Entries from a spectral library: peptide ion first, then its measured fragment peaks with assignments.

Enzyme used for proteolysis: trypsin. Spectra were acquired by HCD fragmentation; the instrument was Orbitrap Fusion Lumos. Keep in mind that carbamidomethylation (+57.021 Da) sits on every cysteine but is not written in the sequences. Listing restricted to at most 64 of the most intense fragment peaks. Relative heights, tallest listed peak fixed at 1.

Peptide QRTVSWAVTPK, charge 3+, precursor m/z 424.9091
120.080 / 0.120
129.103 / 0.290 = y(1)-H2O
130.066 / 0.231
130.086 / 0.163 = y(1)-NH3
133.043 / 0.095
136.077 / 0.240
143.118 / 0.071
147.114 / 0.286 = y(1)
148.441 / 0.149
148.453 / 0.196
148.463 / 0.077
159.092 / 0.848 = immonium W
171.149 / 0.168
173.128 / 0.126 = int(TV-CO)
175.119 / 0.153
178.230 / 0.102
187.087 / 0.150
201.124 / 0.876 = int(TV)
204.135 / 0.070
207.113 / 0.152
220.141 / 0.074
220.634 / 0.125
226.155 / 0.139 = y(2)-H2O
229.118 / 0.153
229.144 / 0.082
230.059 / 0.073
233.166 / 0.071
244.167 / 1.000 = y(2)
246.124 / 0.069
275.080 / 0.079
278.147 / 0.091 = b(5)-NH3(2+)
285.166 / 0.085 = b(2)
301.188 / 0.105
305.186 / 0.094
322.187 / 0.088
342.691 / 0.136 = y(6)-NH3(2+)
345.214 / 0.426 = y(3)
347.192 / 0.187
356.698 / 0.071
365.705 / 0.123
376.221 / 0.136
386.216 / 0.210 = b(3)
388.164 / 0.076
406.716 / 0.091
440.264 / 0.088
444.284 / 0.278 = y(4)
457.289 / 0.163 = a(4)
468.257 / 0.091 = b(4)-NH3
485.284 / 0.288 = b(4)
489.305 / 0.203
497.306 / 0.073 = y(5)-H2O
515.322 / 0.837 = y(5)
544.320 / 0.079 = a(5)
554.309 / 0.293 = b(5)-H2O
555.294 / 0.190 = b(5)-NH3
572.318 / 0.642 = b(5)
614.293 / 0.195
620.348 / 0.523
700.371 / 0.103
701.403 / 0.233 = y(6)
730.400 / 0.120 = a(6)
758.399 / 0.210 = b(6)
788.433 / 0.113 = y(7)
829.428 / 0.105 = b(7)
Match confidence: 99%

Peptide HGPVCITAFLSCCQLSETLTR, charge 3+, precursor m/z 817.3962
120.081 / 0.322 = immonium F
133.043 / 0.093 = immonium C(cam)
175.120 / 0.150 = y(1)
233.165 / 0.260 = int(FL-CO)
261.160 / 0.174 = int(FL)
263.143 / 0.071
276.168 / 0.217 = y(2)
289.097 / 0.119 = int(CQ)
374.185 / 0.206 = b(7)-H2O(2+)
389.252 / 0.125 = y(3)
391.210 / 0.095 = b(4)
409.703 / 0.377 = b(8)-H2O(2+)
418.710 / 0.099 = b(8)(2+)
449.130 / 0.069 = int(CCQ)
490.300 / 0.296 = y(4)
492.243 / 0.243 = b(9)(2+)
536.161 / 0.076 = int(SCCQ)
548.786 / 0.155 = b(10)(2+)
554.278 / 0.094 = y(9)(2+)
592.304 / 0.099 = b(11)(2+)
619.342 / 0.258 = y(5)
634.300 / 0.086 = y(10)(2+)
649.253 / 0.066
664.323 / 0.160 = b(6)
706.376 / 1.000 = y(6)
744.346 / 0.087
747.367 / 0.079 = b(7)-H2O
765.376 / 0.135 = b(7)
787.866 / 0.122
811.730 / 0.081
819.461 / 0.558 = y(7)
831.382 / 0.238
836.411 / 0.719 = b(8)
839.413 / 0.324
872.905 / 0.142 = b(15)(2+)
887.927 / 0.190
888.429 / 0.260
930.493 / 0.081 = y(8)-NH3
944.473 / 0.132
944.971 / 0.205
947.521 / 0.312 = y(8)
954.435 / 0.101
955.475 / 0.105
979.983 / 0.086
980.479 / 0.128
983.481 / 0.973 = b(9)
1030.505 / 0.103
1057.539 / 0.076
1083.482 / 0.093
1090.527 / 0.070 = y(9)-NH3
1095.034 / 0.123
1096.022 / 0.118
1096.564 / 0.667 = b(10)
1098.559 / 0.066
1107.551 / 0.529 = y(9)
1165.585 / 0.149 = b(11)-H2O
1174.667 / 0.066
1183.596 / 0.260 = b(11)
1267.582 / 0.350 = y(10)
1283.614 / 0.089
1343.622 / 0.094 = b(12)
1354.614 / 0.645 = y(11)
1371.743 / 0.077
1467.700 / 0.108 = y(12)
Match confidence: 99%

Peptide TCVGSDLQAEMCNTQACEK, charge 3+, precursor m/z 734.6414
119.081 / 0.090
129.102 / 0.107 = y(1)-H2O
133.043 / 0.090 = immonium C(cam)
147.113 / 0.091 = y(1)
175.120 / 0.102
178.222 / 0.110
184.107 / 0.104
195.077 / 0.141
201.087 / 0.114
212.103 / 0.154
262.086 / 0.281 = b(2)
264.668 / 0.135
310.107 / 0.090
361.155 / 0.109 = b(3)
399.153 / 0.093
431.193 / 0.131
436.190 / 0.268 = y(3)
466.712 / 0.169
496.169 / 0.101
497.192 / 0.094 = y(8)-NH3(2+)
507.230 / 0.321 = y(4)
513.191 / 0.101
528.328 / 0.853
567.319 / 0.100
620.236 / 0.382 = b(6)
635.279 / 0.151 = y(5)
643.356 / 0.089
664.317 / 0.095
690.324 / 0.170
696.332 / 0.668
696.667 / 0.950
697.658 / 0.121
708.992 / 0.361
715.313 / 0.131 = b(7)-H2O
717.330 / 0.215
722.670 / 0.122
722.999 / 0.334
728.345 / 0.133
728.677 / 0.594
736.339 / 0.251 = y(6)
744.400 / 0.138
844.921 / 0.754
845.426 / 1.000
846.442 / 0.188
850.372 / 0.387 = y(7)
861.383 / 0.257 = b(8)
910.445 / 0.095
914.403 / 0.099 = b(9)-H2O
932.413 / 0.168 = b(9)
937.961 / 0.477
940.528 / 0.100
993.385 / 0.166 = y(8)-NH3
995.472 / 0.385
995.970 / 0.617
1010.408 / 0.735 = y(8)
1011.398 / 0.339
1061.461 / 0.239 = b(10)
1141.445 / 0.389 = y(9)
1161.524 / 0.128
1270.486 / 0.287 = y(10)
1341.527 / 0.207 = y(11)
1342.510 / 0.111
1347.590 / 0.123
1462.630 / 0.089
Match confidence: 99%